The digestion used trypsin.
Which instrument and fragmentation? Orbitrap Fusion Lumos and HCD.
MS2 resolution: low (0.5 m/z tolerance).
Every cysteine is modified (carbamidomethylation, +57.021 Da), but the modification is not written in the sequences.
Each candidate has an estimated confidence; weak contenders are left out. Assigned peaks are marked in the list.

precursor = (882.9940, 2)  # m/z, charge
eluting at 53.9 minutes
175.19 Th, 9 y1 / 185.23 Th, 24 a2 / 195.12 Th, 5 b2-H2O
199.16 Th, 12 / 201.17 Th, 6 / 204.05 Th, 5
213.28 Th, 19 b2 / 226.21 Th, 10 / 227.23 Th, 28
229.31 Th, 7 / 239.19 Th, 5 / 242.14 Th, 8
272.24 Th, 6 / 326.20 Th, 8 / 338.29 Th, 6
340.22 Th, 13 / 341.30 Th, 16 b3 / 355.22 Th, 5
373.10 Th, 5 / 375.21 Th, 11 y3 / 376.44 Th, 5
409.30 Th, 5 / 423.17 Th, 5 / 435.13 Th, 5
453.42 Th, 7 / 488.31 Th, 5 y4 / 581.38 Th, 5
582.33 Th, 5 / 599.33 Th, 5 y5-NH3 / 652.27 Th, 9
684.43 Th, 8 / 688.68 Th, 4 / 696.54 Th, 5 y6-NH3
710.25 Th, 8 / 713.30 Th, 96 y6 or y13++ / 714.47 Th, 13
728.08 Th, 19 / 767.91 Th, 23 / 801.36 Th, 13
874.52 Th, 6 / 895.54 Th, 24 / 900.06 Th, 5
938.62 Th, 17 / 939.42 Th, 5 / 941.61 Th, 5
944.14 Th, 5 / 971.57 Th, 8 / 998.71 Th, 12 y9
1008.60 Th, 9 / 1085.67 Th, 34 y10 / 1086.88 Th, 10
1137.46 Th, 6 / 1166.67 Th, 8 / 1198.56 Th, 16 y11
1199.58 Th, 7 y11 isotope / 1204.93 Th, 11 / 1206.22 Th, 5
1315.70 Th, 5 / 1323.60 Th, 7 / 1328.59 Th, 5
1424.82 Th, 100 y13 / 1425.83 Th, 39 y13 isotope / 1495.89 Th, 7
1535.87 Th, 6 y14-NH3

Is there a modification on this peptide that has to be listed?
No modifications to list.

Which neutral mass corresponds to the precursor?
1763.973 Da, i.e. (m/z − 1.00728) × 2.

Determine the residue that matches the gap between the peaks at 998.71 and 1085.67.
The two peaks differ by 86.96; this matches serine (S), residue mass 87.03.

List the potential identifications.
1) VLQPELSDGIPQLSLR (prob. 0.99)

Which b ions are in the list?
b2 and b3.

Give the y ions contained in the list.
y1, y3, y4, y9, y10, y11 and y13.